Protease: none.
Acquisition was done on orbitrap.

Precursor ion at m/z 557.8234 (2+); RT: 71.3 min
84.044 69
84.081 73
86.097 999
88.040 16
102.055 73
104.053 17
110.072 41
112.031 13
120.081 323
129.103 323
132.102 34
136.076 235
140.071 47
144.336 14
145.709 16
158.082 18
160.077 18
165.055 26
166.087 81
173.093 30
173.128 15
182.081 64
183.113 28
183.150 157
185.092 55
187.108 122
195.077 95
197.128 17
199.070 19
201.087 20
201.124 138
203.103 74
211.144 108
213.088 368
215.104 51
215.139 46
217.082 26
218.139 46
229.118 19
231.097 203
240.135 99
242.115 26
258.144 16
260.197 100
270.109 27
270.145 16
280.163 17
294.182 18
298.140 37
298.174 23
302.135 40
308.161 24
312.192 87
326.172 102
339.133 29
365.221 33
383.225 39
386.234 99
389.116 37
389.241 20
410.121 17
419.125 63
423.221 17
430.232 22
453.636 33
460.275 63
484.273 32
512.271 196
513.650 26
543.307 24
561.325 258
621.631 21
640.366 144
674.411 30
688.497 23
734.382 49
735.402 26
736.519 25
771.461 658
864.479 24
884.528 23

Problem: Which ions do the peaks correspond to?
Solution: {"y1": 132.102, "y2": 260.197, "y3": 389.241, "y4": 460.275, "y5": 561.325, "y6": 674.411, "y7": 771.461, "y7(2+)": 386.234, "b2": 231.097, "b2-18": 213.088, "b3-18": 326.172, "b4-18": 423.221, "a1": 102.055, "a2": 203.103, "internal TA": 173.093, "internal IP-28": 183.150, "internal TI-18": 197.128, "internal AE": 201.087, "internal IP": 211.144, "internal TI": 215.139, "internal EK-18": 240.135, "internal EK": 258.144, "internal TIP-18": 294.182, "internal TAE": 302.135, "internal TIP": 312.192, "internal TAEK": 430.232, "internal PLTAE": 512.271, "internal PLTAEK": 640.366, "E-18 immonium": 84.044, "K-17 immonium": 84.081, "L/I immonium": 86.097}

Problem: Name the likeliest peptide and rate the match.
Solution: ETIPLTAEKL - very strong

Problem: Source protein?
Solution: G1/S-specific cyclin-D1 (CCND1, P24385), residues 115 to 124.

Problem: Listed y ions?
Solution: y1, y2, y3, y4, y5, y6 and y7.

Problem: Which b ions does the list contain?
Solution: b2.

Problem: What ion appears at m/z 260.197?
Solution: It is y2 at m/z 260.197: the last 2 residues (KL), charge 1+.